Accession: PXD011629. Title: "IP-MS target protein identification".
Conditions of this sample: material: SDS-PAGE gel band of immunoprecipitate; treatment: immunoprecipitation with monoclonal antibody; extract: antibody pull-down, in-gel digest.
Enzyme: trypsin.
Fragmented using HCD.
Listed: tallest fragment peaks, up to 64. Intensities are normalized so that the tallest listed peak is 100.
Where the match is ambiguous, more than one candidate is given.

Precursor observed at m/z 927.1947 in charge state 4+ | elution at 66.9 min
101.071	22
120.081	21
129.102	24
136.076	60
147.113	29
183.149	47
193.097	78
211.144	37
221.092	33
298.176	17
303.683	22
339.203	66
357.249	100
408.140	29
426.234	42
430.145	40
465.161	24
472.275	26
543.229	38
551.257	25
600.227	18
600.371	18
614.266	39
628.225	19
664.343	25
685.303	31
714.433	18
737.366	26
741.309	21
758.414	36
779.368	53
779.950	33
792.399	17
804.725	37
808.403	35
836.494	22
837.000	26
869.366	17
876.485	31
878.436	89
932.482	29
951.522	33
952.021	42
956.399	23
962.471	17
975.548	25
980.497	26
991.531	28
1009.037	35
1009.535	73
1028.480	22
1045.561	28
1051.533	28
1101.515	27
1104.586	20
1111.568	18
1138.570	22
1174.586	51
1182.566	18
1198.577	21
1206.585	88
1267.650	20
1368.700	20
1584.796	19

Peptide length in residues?
31 residues.

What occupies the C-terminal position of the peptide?
K, that is, lysine.

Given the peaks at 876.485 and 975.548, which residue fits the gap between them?
The two peaks differ by 99.063; this matches valine (V), residue mass 99.068.

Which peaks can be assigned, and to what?
101.07 (immonium Q); 120.08 (immonium F); 129.10 (y1-H2O); 136.08 (immonium Y); 147.11 (y1); 193.10 (a2); 221.09 (b2); 298.18 (internal-SPL); 339.20 (internal-PLQ); 357.25 (y3); 408.14 (internal-YED); 426.23 (internal-LQSP); 465.16 (b4); 472.28 (y4); 600.23 (a5); 600.37 (y5); 628.23 (b5); 741.31 (b6); 792.40 (y13 2+); 804.73 (y20 3+); 869.37 (b7); 876.49 (y7); 956.40 (b8); 975.55 (y8); 1101.52 (y18 2+); 1104.59 (y9); 1174.59 (y20-CH4SO 2+); 1206.59 (y20 2+); 1267.65 (y10); 1368.70 (y11)

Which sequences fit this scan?
GYEDYLQSPLQPLM[Oxidation]DNLESQTYEVFEKDPIK [99%]

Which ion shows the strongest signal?
mz=357.249; ion=y3; description=the last 3 residues (PIK), charge 1+

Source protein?
Protein arginine N-methyltransferase 5 (PRMT5, O14744, Homo sapiens), residues 303 to 333 (other genes whose proteins hold it: 1).

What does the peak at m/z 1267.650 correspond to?
m/z 1267.650 represents y10, namely the last 10 residues (YEVFEKDPIK), charge 1+.

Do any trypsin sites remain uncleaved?
It contains 1, located after K27.